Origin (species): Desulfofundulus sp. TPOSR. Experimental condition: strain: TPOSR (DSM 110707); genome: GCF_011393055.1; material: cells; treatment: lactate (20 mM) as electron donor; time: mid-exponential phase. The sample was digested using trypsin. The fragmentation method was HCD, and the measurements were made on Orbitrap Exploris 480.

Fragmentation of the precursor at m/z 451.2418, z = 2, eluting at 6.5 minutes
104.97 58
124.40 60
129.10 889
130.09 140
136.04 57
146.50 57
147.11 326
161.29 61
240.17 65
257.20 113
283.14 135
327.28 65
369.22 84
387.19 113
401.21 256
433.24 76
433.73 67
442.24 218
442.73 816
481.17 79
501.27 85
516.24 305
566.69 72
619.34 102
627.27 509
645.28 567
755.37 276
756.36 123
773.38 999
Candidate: KKEDTH[Oxidation]K (medium)
Neutral mass: 900.469 Da
Interpreted peaks:
  773.38 y6
  129.10 y1-H2O
  442.73 p-NH3^2+
  645.28 y5
  627.27 y5-H2O
  147.11 y1
  516.24 y4
  755.37 b6
  401.21 y3
  442.24 p-H2O^2+
  130.09 y1-NH3
  283.14 y2-NH3
  387.19 y6^2+
  257.20 b2
  501.27 b4
  369.22 b3-NH3
  240.17 b2-NH3